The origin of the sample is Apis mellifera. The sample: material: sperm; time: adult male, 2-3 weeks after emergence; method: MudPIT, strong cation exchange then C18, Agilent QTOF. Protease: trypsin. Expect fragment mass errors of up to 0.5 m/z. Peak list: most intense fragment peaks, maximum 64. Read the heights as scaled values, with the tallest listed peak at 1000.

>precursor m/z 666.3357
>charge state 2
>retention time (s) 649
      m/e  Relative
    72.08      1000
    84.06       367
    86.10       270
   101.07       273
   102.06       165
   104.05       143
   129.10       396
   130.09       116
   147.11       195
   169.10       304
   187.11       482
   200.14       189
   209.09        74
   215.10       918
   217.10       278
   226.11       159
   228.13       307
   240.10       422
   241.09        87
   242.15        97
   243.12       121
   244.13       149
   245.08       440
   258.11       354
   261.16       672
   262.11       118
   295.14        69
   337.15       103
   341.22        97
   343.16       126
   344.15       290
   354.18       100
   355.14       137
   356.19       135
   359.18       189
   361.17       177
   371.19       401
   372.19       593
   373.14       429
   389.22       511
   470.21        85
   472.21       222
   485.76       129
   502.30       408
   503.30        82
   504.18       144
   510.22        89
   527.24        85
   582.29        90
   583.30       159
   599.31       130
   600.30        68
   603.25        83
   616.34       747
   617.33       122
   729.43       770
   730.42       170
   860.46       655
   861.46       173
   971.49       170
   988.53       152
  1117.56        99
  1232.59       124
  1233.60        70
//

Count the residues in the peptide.
Residue count: 11.

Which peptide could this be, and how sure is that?
1) TLQEEDNELLK (0.99)

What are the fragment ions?
215.10,b_2
616.34,y_5
860.46,y_7
187.11,a_2
502.30,y_4
129.10,y_1-H2O
86.10,immonium L/I
472.21,b_4
147.11,y_1
861.46,y_7 iso1
971.49,y_8-H2O
583.30,b_5-H2O
599.31,y_5-NH3
343.16,b_3
617.33,y_5 iso1
243.12,y_2-NH3
1117.56,y_9
242.15,y_2-H2O
503.30,y_4 iso1
600.30,y_5-NH3 iso1

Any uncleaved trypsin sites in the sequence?
None were missed.

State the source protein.
Kinesin-like protein KIN-7I (LOC100578129, A0A7M7SS32), residues 880 to 890.